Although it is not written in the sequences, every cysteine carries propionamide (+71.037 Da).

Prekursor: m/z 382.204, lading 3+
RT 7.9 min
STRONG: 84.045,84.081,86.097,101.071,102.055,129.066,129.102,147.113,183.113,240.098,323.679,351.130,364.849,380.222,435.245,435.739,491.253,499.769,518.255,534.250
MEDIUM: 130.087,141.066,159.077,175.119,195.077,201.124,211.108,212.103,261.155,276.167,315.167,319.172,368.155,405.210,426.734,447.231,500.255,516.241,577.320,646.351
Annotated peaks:
mz,ion
84.045,imm E-H2O
84.081,imm K-NH3
86.097,imm L/I
101.071,imm Q
102.055,a1
129.102,y1-H2O
130.087,y1-NH3
147.113,y1
240.098,b2-H2O
261.155,y2
315.167,y5-NH3(2+)
323.679,y5(2+)
368.155,b3-H2O
380.222,y6(2+)
435.245,y7-H2O(2+)
435.739,y7-NH3(2+)
499.769,y8-NH3(2+)
518.255,y4
646.351,y5
Shortlist:
#1 EQQLKEQNK [99%]
PTMs: none | Calculated mass: 1143.5884 Da | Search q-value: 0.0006 | Protein: Early endosome antigen 1 (EEA1, A0AAA9T7M1) | Protein positions: 1150-1158 | Measured neutral mass: 1143.590 Da | Order not fixed by the main ion series: E1-Q3, E6-Q7

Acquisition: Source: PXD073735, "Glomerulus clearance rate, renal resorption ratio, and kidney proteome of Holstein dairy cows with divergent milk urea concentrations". The analysed material came from Bos taurus. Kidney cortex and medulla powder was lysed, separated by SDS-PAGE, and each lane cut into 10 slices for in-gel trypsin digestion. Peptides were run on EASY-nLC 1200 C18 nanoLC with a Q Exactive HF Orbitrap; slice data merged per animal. Conditions of this sample: strain: German Holstein; material: kidney cortex and medulla; medium: total mixed ration, 15% crude protein. The proteins underwent trypsin digestion. The peptides were measured on Q Exactive HF.